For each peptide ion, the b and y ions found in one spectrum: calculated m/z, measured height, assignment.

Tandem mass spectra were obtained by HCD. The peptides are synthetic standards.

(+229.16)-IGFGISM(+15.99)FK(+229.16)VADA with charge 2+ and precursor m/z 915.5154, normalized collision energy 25
peak 343.2543 / 10 b1
peak 400.2757 / 3 b2
peak 547.3442 / 6 b3
peak 604.3656 / 3 b4
peak 717.4497 / 7 b5
peak 728.4254 / 10 b9^2
peak 732.4453 / 3 y5
peak 777.9595 / 18 b10^2
peak 804.4817 / 2 b6
peak 813.4781 / 17 b11^2
peak 870.9916 / 100 b12^2
peak 951.5171 / 2 b7
peak 1098.5856 / 2 b8
peak 1113.5812 / 7 y8
peak 1226.6653 / 2 y9
peak 1283.6866 / 4 y10
peak 1487.7766 / 7 y12

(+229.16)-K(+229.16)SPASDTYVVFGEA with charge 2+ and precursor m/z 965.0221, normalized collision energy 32
peak 219.0975 / 2 y2
peak 276.1190 / 3 y3
peak 423.1874 / 4 y4
peak 573.3320 / 38 b7^2
peak 587.4281 / 5 b1
peak 654.8636 / 96 b8^2
peak 674.4601 / 4 b2
peak 704.3978 / 100 b9^2
peak 753.9321 / 41 b10^2
peak 827.4662 / 4 b11^2
peak 842.5500 / 1 b4
peak 855.9770 / 4 b12^2
peak 920.4983 / 2 b13^2
peak 1044.6090 / 3 b6
peak 1145.6566 / 2 b7
peak 1308.7200 / 4 b8
peak 1407.7885 / 4 b9
peak 1506.8568 / 2 b10

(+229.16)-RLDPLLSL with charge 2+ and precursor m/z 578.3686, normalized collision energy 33
peak 132.1019 / 8 y1
peak 219.1339 / 45 y2
peak 332.2180 / 8 y3
peak 356.2212 / 7 b4^2
peak 386.2713 / 4 b1
peak 412.7632 / 42 b5^2
peak 469.3052 / 78 b6^2
peak 512.8213 / 46 b7^2
peak 542.3548 / 39 y5
peak 614.3823 / 100 b3
peak 824.5192 / 18 b5
peak 937.6032 / 16 b6
peak 1024.6353 / 4 b7

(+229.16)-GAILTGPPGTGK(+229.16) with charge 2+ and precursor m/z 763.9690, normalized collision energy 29
peak 287.1917 / 3 b1
peak 358.2288 / 29 b2
peak 376.2757 / 9 y1
peak 393.2396 / 10 y6^2
peak 433.2972 / 19 y2
peak 471.3128 / 69 b3
peak 534.3448 / 3 y3
peak 584.3969 / 82 b4
peak 685.4446 / 81 b5
peak 688.4191 / 26 y5
peak 742.4661 / 90 b6
peak 785.4719 / 98 y6
peak 839.5188 / 8 b7
peak 842.4933 / 100 y7
peak 943.5410 / 86 y8
peak 993.5930 / 3 b9
peak 1056.6251 / 58 y9
peak 1094.6407 / 8 b10
peak 1151.6622 / 4 b11
peak 1169.7091 / 21 y10
peak 1240.7462 / 4 y11

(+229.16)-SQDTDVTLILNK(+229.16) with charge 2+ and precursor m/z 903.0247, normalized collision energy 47
peak 317.2022 / 48 b1
peak 376.2757 / 37 y1
peak 445.2608 / 23 b2
peak 490.3187 / 23 y2
peak 560.2878 / 69 b3
peak 603.4027 / 16 y3
peak 661.3354 / 9 b4
peak 716.4868 / 5 y4
peak 776.3624 / 100 b5
peak 829.5709 / 2 y5
peak 875.4308 / 21 b6
peak 976.4785 / 17 b7
peak 1089.5625 / 6 b8
peak 1202.6466 / 2 b9

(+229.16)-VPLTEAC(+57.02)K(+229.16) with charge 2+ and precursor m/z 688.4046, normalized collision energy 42
peak 329.2386 / 100 b1
peak 376.2757 / 34 y1
peak 426.2914 / 6 b2
peak 536.3064 / 31 y2
peak 539.3754 / 5 b3
peak 607.3435 / 32 y3
peak 640.4232 / 3 b4
peak 736.3861 / 13 y4
peak 769.4657 / 4 b5
peak 837.4338 / 17 y5
peak 840.5028 / 1 b6
peak 950.5178 / 5 y6
peak 1047.5706 / 29 y7

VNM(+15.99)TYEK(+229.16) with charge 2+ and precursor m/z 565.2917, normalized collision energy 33
peak 214.1186 / 30 b2
peak 361.1540 / 15 b3
peak 376.2757 / 68 y1
peak 458.7360 / 12 y5^2
peak 462.2017 / 5 b4
peak 505.3183 / 100 y2
peak 515.7574 / 13 y6^2
peak 668.3817 / 83 y3
peak 769.4293 / 72 y4
peak 916.4647 / 7 y5

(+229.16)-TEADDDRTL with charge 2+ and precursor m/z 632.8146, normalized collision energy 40
peak 132.1019 / 11 y1
peak 233.1496 / 25 y2
peak 331.2179 / 33 b1
peak 389.2507 / 76 y3
peak 460.2605 / 49 b2
peak 504.2776 / 100 y4
peak 516.7434 / 19 b7^2
peak 531.2976 / 25 b3
peak 619.3046 / 42 y5
peak 646.3245 / 69 b4
peak 761.3515 / 74 b5
peak 805.3687 / 21 y7
peak 876.3784 / 46 b6
peak 934.4113 / 12 y8

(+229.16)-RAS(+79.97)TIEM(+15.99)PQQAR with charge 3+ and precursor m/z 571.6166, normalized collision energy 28
peak 175.1190 / 20 y1
peak 193.6393 / 3 b1^2
peak 229.1579 / 3 b2^2
peak 246.1561 / 7 y2
peak 300.1666 / 11 y5^2
peak 312.6570 / 28 b3^2
peak 363.1809 / 6 b4^2
peak 373.6843 / 6 y6^2
peak 374.2146 / 6 y3
peak 419.7229 / 69 b5^2
peak 438.2056 / 7 y7^2
peak 484.2442 / 100 b6^2
peak 557.7619 / 80 b7^2
peak 599.3260 / 91 y5
peak 670.3176 / 10 b9^2
peak 734.3469 / 4 b10^2
peak 746.3614 / 36 y6
peak 769.8654 / 8 b11^2
peak 875.4040 / 48 y7
peak 988.4880 / 8 y8
peak 1089.5358 / 10 y9

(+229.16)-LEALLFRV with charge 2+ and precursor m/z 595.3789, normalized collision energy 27
peak 274.1874 / 7 y2
peak 343.2543 / 40 b1
peak 421.2558 / 8 y3
peak 472.2969 / 36 b2
peak 534.3398 / 7 y4
peak 536.8395 / 100 b7^2
peak 543.3340 / 13 b3
peak 647.4239 / 10 y5
peak 656.4180 / 46 b4
peak 718.4610 / 36 y6
peak 769.5021 / 61 b5
peak 847.5036 / 33 y7
peak 916.5705 / 17 b6

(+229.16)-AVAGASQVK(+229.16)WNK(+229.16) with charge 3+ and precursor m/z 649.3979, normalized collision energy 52
peak 301.2073 / 100 b1
peak 376.2757 / 21 y1
peak 400.2757 / 45 b2
peak 471.3128 / 24 b3
peak 490.3187 / 15 y2
peak 528.3343 / 29 b4
peak 599.3714 / 20 b5
peak 676.3979 / 11 y3
peak 686.4034 / 12 b6
peak 814.4620 / 10 b7
peak 913.5305 / 3 b8

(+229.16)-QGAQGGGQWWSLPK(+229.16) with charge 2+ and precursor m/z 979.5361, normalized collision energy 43
peak 358.2288 / 33 b1
peak 376.2757 / 28 y1
peak 415.2502 / 27 b2
peak 473.3285 / 100 y2
peak 486.2874 / 27 b3
peak 614.3459 / 21 b4
peak 671.3674 / 9 b5
peak 673.4446 / 6 y4
peak 728.3889 / 9 b6
peak 785.4103 / 15 b7
peak 859.5239 / 2 y5
peak 913.4689 / 30 b8
peak 1099.5482 / 6 b9
peak 1285.6276 / 2 b10
peak 1372.6595 / 1 b11

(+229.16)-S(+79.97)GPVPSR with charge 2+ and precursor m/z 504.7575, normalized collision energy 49
peak 175.1190 / 100 y1
peak 262.1510 / 5 y2
peak 359.2037 / 53 y3
peak 397.1686 / 10 b1
peak 454.1900 / 8 b2
peak 458.2722 / 5 y4
peak 551.2428 / 3 b3
peak 555.3250 / 12 y5
peak 612.3464 / 18 y6
peak 650.3112 / 6 b4